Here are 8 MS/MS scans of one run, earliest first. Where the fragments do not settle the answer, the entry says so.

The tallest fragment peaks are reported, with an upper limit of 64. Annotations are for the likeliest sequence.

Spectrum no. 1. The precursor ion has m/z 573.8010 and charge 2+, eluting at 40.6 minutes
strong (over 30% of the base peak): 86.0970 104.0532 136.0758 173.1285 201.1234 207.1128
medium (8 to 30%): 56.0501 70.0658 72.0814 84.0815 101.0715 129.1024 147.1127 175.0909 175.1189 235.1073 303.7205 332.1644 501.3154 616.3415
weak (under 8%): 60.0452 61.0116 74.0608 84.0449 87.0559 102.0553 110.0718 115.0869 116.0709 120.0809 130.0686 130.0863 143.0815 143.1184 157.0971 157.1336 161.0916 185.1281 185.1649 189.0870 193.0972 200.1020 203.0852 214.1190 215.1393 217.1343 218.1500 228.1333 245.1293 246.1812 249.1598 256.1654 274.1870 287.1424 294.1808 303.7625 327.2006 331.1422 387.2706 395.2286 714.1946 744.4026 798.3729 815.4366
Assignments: 175.1189 [y1 +R], 274.1870 [y2 +V], 387.2706 [y3 +L], 501.3154 [y4 +N], 616.3415 [y5 +N(+0.98)], 744.4026 [y6 +Q], 815.4366 [y7 +A], 201.1234 [b2 +SL], 332.1644 [b3 +M], 60.0452 [a1], 173.1285 [a2], 175.0909 [internal MA-CO], 200.1020 [internal AQ], 203.0852 [internal MA], 228.1333 [internal NL], 327.2006 [internal NLV], 331.1422 [internal MAQ], 72.0814 [imm V], 84.0449 [imm Q-NH3], 86.0970 [imm L/I], 87.0559 [imm N], 101.0715 [imm Q], 104.0532 [imm M]
Candidate peptides:
1. SLMAQN(+0.98)NLVR, 0.98
Share of listed intensity explained: 58%
Protein match: Integral membrane protein (FTRO_0031460, A0A3F3H0M9)

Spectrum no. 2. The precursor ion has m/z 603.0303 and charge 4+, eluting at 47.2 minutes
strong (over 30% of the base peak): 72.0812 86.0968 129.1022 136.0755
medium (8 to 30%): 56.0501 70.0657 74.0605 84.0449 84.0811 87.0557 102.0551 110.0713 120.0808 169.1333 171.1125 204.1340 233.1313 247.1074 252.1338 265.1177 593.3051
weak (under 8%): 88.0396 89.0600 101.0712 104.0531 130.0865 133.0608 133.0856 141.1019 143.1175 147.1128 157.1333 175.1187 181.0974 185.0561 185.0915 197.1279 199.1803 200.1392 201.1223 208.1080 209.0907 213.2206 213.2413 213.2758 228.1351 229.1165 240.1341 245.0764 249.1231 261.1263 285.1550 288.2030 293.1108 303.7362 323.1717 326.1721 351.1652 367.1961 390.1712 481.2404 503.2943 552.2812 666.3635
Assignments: 147.1128 [y1 +K], 74.0605 [y1++], 204.1340 [y2 +G], 367.1961 [y3 +Y], 481.2404 [y4 +N], 552.2812 [y5 +A], 261.1263 [b2 +M(+15.99)I], 390.1712 [b3 +E], 129.1022 [y1-H2O], 130.0865 [y1-NH3], 197.1279 [b2-CH4SO], 326.1721 [b3-CH4SO], 233.1313 [a2], 201.1223 [internal DI-CO], 229.1165 [internal DI], 245.0764 [internal ED], 70.0657 [imm P], 84.0449 [imm E-H2O], 84.0811 [imm K-NH3], 86.0968 [imm L/I], 87.0557 [imm N], 88.0396 [imm D], 102.0551 [imm E], 104.0531 [imm M], 110.0713 [imm H], 120.0808 [imm F], 136.0755 [imm Y]
Candidate peptides:
1. M(+15.99)IEFEKPDIHN(+0.98)IEEDANYGK, 0.45
2. M(+15.99)IEFEKPDIHNIEEDANYGK selected as M+1, 0.25
A deamidated peptide is hard to tell from a heavier isotope of the unmodified one.

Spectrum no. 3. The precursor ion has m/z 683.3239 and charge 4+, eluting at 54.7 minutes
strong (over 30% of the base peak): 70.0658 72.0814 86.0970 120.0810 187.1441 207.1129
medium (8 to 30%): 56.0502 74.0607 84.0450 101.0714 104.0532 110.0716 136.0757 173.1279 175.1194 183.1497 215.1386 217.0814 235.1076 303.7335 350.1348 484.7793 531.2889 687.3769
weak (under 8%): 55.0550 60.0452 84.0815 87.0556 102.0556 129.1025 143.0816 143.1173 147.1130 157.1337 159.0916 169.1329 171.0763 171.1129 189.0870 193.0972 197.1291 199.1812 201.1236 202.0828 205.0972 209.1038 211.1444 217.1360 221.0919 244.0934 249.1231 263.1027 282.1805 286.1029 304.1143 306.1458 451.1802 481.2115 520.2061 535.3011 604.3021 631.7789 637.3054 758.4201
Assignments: no assignments
Candidate peptides: unidentified

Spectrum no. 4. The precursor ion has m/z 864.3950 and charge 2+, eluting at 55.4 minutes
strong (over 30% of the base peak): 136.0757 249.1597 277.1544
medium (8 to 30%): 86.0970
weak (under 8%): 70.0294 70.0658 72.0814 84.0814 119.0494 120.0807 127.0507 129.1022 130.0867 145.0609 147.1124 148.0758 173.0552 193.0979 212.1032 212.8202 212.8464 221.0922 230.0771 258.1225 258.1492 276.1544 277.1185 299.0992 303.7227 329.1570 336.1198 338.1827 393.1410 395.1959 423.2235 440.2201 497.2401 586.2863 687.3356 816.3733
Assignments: 147.1124 [y1 +K], 276.1544 [y2 +E], 423.2235 [y3 +F], 586.2863 [y4 +Y], 687.3356 [y5 +T], 816.3733 [y6 +E], 277.1544 [b2 +YL], 440.2201 [b3 +Y], 497.2401 [b4 +G], 129.1022 [y1-H2O], 130.0867 [y1-NH3], 258.1492 [y2-H2O], 249.1597 [a2], 127.0507 [internal GS-H2O], 145.0609 [internal GS], 173.0552 [internal GN(+0.98)], 193.0979 [internal YG-CO], 221.0922 [internal YG], 230.0771 [internal GN(+0.98)G], 277.1185 [internal FE], 336.1198 [internal YGN(+0.98)], 393.1410 [internal YGN(+0.98)G], 72.0814 [imm V], 84.0814 [imm K-NH3], 86.0970 [imm L/I], 120.0807 [imm F], 136.0757 [imm Y]
Candidate peptides:
1. YLYGN(+0.98)GSGVETYFEK, 0.90
Share of listed intensity explained: 92%
Protein match: tRNA (guanine-N(7)-)-methyltransferase (trmB, A0A3F3H1V1)

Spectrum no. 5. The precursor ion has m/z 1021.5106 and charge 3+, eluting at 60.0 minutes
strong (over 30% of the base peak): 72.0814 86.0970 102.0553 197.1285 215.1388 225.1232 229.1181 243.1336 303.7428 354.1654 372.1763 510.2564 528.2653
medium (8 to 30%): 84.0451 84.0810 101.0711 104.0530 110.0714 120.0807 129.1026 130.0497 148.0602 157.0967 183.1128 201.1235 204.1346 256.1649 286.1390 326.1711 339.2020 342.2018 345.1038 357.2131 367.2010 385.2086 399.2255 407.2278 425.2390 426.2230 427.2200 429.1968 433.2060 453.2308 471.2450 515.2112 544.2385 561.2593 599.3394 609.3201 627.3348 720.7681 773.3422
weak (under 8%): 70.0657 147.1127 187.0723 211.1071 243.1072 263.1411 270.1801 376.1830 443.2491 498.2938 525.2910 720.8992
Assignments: 147.1127 [y1 +K], 204.1346 [y2 +G], 376.1830 [y4 +GD], 433.2060 [y5 +G], 561.2593 [y6 +Q], 773.3422 [y8 +PD], 243.1336 [b2 +EL], 372.1763 [b3 +E], 471.2450 [b4 +V], 528.2653 [b5 +G], 627.3348 [b6 +V], 129.1026 [y1-H2O], 544.2385 [y6-NH3], 225.1232 [b2-H2O], 354.1654 [b3-H2O], 453.2308 [b4-H2O], 510.2564 [b5-H2O], 609.3201 [b6-H2O], 102.0553 [a1], 215.1388 [a2], 443.2491 [a4], 599.3394 [a6], 157.0967 [internal VG], 197.1285 [internal VP], 201.1235 [internal EV-CO], 211.1071 [internal EV-H2O], 229.1181 [internal EV], 243.1072 [internal QGG], 256.1649 [internal VGV], 270.1801 [internal GVI], 286.1390 [internal EVG], 342.2018 [internal LEV], 345.1038 [internal NDD], 385.2086 [internal EVGV], 399.2255 [internal LEVG], 70.0657 [imm P], 72.0814 [imm V], 84.0451 [imm E-H2O], 84.0810 [imm K-NH3], 86.0970 [imm L/I], 101.0711 [imm Q], 110.0714 [imm H]
Candidate peptides:
1. ELEVGVIGNDDILVSEIGAHQVPDQGGDGK selected as M+2, 0.90
Share of listed intensity explained: 82%
Protein match: D-alanine--D-alanine ligase (ddl, A0ABM9MTG1)

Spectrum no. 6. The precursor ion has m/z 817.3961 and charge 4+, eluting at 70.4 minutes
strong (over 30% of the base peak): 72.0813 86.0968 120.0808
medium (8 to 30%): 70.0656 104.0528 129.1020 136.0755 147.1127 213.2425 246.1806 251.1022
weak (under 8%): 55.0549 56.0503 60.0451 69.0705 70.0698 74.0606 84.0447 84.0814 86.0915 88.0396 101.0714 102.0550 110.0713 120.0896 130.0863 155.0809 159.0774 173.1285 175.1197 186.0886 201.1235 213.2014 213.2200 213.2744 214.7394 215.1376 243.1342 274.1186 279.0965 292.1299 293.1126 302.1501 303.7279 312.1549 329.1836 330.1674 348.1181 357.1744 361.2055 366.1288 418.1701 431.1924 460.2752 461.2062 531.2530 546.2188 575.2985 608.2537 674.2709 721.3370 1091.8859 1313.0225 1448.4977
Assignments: 147.1127 [y1 +K], 74.0606 [y1++], 246.1806 [y2 +V], 361.2055 [y3 +D], 460.2752 [y4 +V], 575.2985 [y5 +D], 279.0965 [b2 +DY], 366.1288 [b3 +S], 608.2537 [b5 +LE], 721.3370 [b6 +L], 129.1020 [y1-H2O], 130.0863 [y1-NH3], 348.1181 [b3-H2O], 461.2062 [b4-H2O], 88.0396 [a1], 251.1022 [a2], 155.0809 [internal PG], 173.1285 [internal SL-CO], 201.1235 [internal SL], 215.1376 [internal LE-CO], 243.1342 [internal LE], 274.1186 [internal GSF-H2O], 292.1299 [internal GSF], 302.1501 [internal PGF], 312.1549 [internal SLE-H2O], 330.1674 [internal SLE], 357.1744 [internal DQL], 431.1924 [internal PGFE], 546.2188 [internal PGFED], 674.2709 [internal PGFEDQ], 60.0451 [imm S], 70.0656 [imm P], 72.0813 [imm V], 84.0447 [imm E-H2O], 84.0814 [imm K-NH3], 86.0968 [imm L/I], 101.0714 [imm Q], 102.0550 [imm E], 110.0713 [imm H], 120.0808 [imm F], 136.0755 [imm Y]
Candidate peptides:
1. DYSLELGSGSFIPGFEDQLVGHVAGDDVDVK selected as M+1, 0.90
Share of listed intensity explained: 82%
Protein match: Trigger factor (tig, A0A3F3GZ32)

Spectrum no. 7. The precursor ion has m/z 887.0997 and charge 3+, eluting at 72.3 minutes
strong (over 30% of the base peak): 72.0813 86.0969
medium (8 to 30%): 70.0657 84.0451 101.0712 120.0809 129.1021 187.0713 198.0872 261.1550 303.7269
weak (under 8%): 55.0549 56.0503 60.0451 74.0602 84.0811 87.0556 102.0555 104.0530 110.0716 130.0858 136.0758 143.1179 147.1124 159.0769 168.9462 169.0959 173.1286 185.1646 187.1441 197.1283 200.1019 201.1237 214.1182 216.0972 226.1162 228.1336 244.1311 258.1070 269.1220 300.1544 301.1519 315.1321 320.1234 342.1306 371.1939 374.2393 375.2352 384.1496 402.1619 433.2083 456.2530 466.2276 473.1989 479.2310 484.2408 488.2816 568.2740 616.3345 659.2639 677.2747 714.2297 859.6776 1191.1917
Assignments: 147.1124 [y1 +K], 74.0602 [y1++], 261.1550 [y2 +N], 374.2393 [y3 +L], 488.2816 [y4 +N], 616.3345 [y5 +Q], 479.2310 [y8++ +PED], 433.2083 [b4], 677.2747 [b6 +DE], 129.1021 [y1-H2O], 130.0858 [y1-NH3], 244.1311 [y2-NH3], 659.2639 [b6-H2O], 143.1179 [a2], 159.0769 [internal AD-CO], 173.1286 [internal SL-CO], 187.0713 [internal AD], 198.0872 [internal QS-H2O], 200.1019 [internal AQ], 201.1237 [internal SL], 214.1182 [internal VN], 216.0972 [internal QS], 228.1336 [internal NL], 258.1070 [internal ADA], 300.1544 [internal LAD], 320.1234 [internal GFD], 342.1306 [internal PED], 371.1939 [internal LADA], 402.1619 [internal DAQS], 60.0451 [imm S], 70.0657 [imm P], 72.0813 [imm V], 84.0451 [imm E-H2O], 84.0811 [imm K-NH3], 86.0969 [imm L/I], 87.0556 [imm N], 101.0712 [imm Q], 102.0555 [imm E], 120.0809 [imm F]
Candidate peptides:
1. LGFDDELLADAQSLVNPEDQNLNK selected as M+1, 0.70
2. LGFDDELLADAQSLVN(+0.98)PEDQNLNK, 0.15
3. LGFDDELLADAQ(+0.98)SLVNPEDQNLNK, 0.05
A deamidated peptide is hard to tell from a heavier isotope of the unmodified one.
Protein match: Endonuclease MutS2 (mutS2, A0A3F3H1U5)

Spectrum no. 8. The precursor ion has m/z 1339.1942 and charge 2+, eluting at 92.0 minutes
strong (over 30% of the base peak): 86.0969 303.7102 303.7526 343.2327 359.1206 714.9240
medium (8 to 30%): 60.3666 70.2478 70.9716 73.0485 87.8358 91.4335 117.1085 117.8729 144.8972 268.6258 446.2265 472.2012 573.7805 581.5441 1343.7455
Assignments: 343.2327 [y3 +PVK], 359.1206 [b4], 472.2012 [b5 +I], 86.0969 [imm L/I]
Candidate peptides:
1. DGADIYLQQDIDFITAALGAEIPVK selected as M+1, 0.60

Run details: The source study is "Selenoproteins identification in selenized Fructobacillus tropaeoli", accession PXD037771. Material from Fructobacillus tropaeoli was analysed. The sample: strain: CRL 2034; material: cell-free extract; medium: MRSf; time: 24 h growth; extract: size-exclusion chromatography selenium peak fraction, trypsin digest. The peptides result from digestion with trypsin. Instrument: Q Exactive HF; fragmentation: HCD.